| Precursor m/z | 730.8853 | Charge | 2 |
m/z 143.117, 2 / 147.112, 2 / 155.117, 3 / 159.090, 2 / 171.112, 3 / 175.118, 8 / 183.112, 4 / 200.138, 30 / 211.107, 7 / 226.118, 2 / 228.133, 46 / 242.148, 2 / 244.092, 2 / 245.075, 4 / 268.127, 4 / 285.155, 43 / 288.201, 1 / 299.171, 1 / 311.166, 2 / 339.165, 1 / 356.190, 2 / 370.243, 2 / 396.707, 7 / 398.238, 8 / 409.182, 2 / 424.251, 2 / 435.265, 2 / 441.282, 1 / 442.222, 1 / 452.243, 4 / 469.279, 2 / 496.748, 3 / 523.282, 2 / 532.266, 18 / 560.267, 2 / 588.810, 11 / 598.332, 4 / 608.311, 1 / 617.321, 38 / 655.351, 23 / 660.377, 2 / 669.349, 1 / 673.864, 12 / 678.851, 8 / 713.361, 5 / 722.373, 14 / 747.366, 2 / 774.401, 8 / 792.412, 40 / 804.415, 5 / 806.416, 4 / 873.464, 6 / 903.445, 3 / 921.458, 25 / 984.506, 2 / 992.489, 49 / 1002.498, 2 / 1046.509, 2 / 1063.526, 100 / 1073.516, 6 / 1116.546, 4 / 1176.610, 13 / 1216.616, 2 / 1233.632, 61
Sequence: NLGIAAEHGYFIR (toss-up); alternatively NLGLAAEHGYFIR (toss-up)
The sequence fits with Ile and with Leu.
Measured neutral mass: 1459.756 Da
Fragment matches (first sequence): y1 175.118, y2 288.201, y3 435.265, y4 598.332, y5 655.351, y6 792.412, y6^2+ 396.707, y7 921.458, y8 992.489, y8^2+ 496.748, y9 1063.526, y9^2+ 532.266, y10 1176.610, y10^2+ 588.810, y11 1233.632, y11^2+ 617.321, y12^2+ 673.864, b2 228.133, b3 285.155, b4 398.238, b5 469.279, b7 669.349, b8 806.416, y7-H2O 903.445, y9-NH3 1046.509, y11-NH3 1216.616, y11-H2O^2+ 608.311, b2-NH3 211.107, b3-NH3 268.127, b5-NH3 452.243, b6-NH3 523.282, a2 200.138, a4 370.243, a5 441.282, precursor-NH3^2+ 722.373, int. LG-CO 143.117, int. LG 171.112, int. GIA 242.148, int. AAEH 409.182

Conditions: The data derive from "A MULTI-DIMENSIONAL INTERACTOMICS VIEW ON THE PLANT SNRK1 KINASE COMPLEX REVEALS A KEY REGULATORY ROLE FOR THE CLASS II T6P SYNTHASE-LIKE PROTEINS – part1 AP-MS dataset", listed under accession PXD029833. The specimen is from Arabidopsis thaliana. The peptides come from proteins digested with trypsin.